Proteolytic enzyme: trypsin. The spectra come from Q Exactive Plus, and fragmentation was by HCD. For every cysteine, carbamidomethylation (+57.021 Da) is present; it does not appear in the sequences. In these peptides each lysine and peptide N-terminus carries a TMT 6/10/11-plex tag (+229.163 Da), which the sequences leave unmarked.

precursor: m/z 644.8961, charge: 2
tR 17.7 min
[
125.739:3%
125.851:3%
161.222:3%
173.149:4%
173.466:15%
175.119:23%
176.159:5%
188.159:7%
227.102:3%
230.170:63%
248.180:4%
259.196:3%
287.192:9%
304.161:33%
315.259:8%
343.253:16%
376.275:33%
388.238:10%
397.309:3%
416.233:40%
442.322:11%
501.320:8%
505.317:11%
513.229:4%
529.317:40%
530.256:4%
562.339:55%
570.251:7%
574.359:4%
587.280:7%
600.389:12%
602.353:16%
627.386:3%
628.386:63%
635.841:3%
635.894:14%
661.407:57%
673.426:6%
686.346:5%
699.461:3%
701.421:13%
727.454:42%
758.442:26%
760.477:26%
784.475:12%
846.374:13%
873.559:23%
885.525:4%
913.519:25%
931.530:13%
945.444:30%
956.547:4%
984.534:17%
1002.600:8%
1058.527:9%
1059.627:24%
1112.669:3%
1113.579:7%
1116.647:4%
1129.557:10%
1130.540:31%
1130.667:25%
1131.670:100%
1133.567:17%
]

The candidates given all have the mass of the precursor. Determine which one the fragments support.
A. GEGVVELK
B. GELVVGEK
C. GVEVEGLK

B, i.e. GELVVGEK. Count the b and y ions that match: 6 for A, 14 for B and 4 for C.

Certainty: 99%
Peak identities:
230.170 whole tag
259.196 a1+
287.192 b1+
376.275 y1+
388.238 a2+
416.233 b2+
501.320 a3+
505.317 y2+
529.317 b3+
562.339 y3+
600.389 a4+
628.386 b4+
635.894 precursor-H2O++
661.407 y4+
699.461 a5+
727.454 b5+
760.477 y5+
784.475 b6+
873.559 y6+
885.525 a7+
913.519 b7+
1002.600 y7+
Probable co-eluting peptide: LVCVGPEER (2+, m/z 644.35): y1+ 175.119, y2+ 304.161, b2+ 442.322, y4+ 530.256, y5+ 587.280, b3+ 602.353, y6+ 686.346, b4+ 701.421, b5+ 758.442, y7+ 846.374, y8+ 945.444, b7+ 984.534, b8+ 1113.579